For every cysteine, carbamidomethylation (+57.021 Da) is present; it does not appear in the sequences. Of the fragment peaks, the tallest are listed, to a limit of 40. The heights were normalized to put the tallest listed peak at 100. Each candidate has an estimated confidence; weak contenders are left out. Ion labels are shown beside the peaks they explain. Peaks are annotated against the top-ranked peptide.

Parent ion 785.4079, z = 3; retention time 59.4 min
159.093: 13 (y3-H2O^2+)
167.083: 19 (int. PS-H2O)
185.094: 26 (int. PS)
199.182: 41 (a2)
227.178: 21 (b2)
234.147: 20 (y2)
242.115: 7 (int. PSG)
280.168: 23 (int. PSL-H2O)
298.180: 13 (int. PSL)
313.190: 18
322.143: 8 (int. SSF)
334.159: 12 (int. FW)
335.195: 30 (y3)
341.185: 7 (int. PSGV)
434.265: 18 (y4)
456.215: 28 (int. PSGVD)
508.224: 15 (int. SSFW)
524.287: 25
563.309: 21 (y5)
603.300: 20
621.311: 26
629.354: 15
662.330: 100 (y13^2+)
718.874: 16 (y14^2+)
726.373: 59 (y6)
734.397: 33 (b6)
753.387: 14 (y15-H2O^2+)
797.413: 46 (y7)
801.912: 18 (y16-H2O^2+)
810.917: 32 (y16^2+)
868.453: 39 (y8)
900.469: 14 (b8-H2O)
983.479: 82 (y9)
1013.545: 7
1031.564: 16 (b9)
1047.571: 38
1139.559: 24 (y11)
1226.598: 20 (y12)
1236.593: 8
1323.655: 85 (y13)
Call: LISSFWPSLPSGVDAAYEVTSK
Confidence: high
Mods: none
Formula: C109H164N24O34
Mass error: +7.5 ppm
Share of listed intensity explained: 85%
Taxon: Homo sapiens
Precursor neutral mass: 2353.202 Da
Residues the ladder does not order: S3-W6, P7-S8, G12-V13, S21-K22

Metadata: The sample comes from Homo sapiens. Note that fragmentation was by HCD.